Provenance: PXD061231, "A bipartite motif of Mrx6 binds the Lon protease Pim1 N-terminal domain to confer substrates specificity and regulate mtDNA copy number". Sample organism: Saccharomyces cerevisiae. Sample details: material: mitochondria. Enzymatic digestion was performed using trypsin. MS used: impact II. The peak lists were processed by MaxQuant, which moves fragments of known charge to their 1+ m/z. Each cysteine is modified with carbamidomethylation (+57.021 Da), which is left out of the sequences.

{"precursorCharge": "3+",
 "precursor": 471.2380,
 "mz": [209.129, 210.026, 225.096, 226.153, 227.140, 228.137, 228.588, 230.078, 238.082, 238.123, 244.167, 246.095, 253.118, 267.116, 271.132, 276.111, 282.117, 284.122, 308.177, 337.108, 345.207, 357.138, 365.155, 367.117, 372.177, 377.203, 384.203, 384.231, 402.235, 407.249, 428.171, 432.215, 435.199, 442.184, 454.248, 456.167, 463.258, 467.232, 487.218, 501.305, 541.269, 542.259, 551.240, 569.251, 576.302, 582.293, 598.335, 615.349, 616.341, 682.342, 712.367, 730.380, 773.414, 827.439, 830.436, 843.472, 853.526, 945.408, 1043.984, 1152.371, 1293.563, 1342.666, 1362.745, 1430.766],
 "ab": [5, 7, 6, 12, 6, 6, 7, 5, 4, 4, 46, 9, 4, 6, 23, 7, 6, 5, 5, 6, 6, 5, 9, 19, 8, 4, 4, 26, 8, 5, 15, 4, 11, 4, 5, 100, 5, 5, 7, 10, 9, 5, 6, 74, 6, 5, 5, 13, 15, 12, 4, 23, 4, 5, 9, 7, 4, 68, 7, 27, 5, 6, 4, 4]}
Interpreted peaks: b2 225.096, y2-NH3 227.140, int. LN 228.137, b4^2 228.588, int. ND 230.078, y2 244.167, y3 345.207, a3 357.138, b3-H2O 367.117, y4-H2O 384.231, y4 402.235, a4 428.171, b4 456.167, y5 501.305, b5-H2O 551.240, b5 569.251, y6 616.341, b6 682.342, y7-H2O 712.367, y7 730.380, y8 843.472
Interpretation: HSCAILNDVGTPK
Estimated confidence: 99%
Modifications: only the fixed ones
Molecular formula: C59H98N18O20S
Calculated monoisotopic mass: 1410.6925 Da
Explained intensity: 53%
Bonds covered: 9 of 12
Taxon: Saccharomyces cerevisiae